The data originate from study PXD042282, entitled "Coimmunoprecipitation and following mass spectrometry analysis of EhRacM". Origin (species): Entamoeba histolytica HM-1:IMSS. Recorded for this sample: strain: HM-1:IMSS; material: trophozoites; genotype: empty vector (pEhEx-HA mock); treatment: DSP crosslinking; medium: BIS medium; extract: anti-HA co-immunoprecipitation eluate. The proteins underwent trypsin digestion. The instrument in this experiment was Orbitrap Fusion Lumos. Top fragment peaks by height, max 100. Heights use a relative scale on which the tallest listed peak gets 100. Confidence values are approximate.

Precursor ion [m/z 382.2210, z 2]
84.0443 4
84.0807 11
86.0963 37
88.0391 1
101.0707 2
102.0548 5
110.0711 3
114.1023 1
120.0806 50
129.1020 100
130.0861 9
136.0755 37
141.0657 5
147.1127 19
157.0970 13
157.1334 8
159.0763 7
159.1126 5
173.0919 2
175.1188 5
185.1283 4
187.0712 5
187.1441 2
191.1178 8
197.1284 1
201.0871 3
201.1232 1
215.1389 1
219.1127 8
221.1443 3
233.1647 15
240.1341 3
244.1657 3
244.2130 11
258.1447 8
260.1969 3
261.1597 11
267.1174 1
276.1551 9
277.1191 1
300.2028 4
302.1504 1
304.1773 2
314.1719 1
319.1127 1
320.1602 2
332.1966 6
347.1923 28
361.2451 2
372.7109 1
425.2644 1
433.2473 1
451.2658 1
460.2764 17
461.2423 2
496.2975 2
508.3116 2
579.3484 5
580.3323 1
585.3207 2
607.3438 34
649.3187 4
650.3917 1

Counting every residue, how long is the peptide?
7 residues.

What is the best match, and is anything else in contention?
GVFLAEK
Probability: 99%

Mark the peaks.
- imm(E-H2O), 84.0443
- imm(K-NH3), 84.0807
- imm(L/I), 86.0963
- imm(E), 102.0548
- imm(F), 120.0806
- a2, 129.1020
- y1-NH3, 130.0861
- y1, 147.1127
- b2, 157.0970
- int. LA-CO, 157.1334
- int. AE-CO, 173.0919
- int. LA, 185.1283
- int. AE, 201.0871
- int. FL-CO, 233.1647
- y2-H2O, 258.1447
- int. FL, 261.1597
- y2, 276.1551
- y5 2+, 304.1773
- int. LAE, 314.1719
- int. FLA, 332.1966
- y3, 347.1923
- y4, 460.2764
- int. FLAE, 461.2423
- y5, 607.3438

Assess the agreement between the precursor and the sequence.
Since the calculated m/z is 382.2211, the error works out to -0.2 ppm.

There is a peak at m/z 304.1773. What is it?
m/z 304.1773 represents y5 2+, namely the last 5 residues (FLAEK), charge 2+.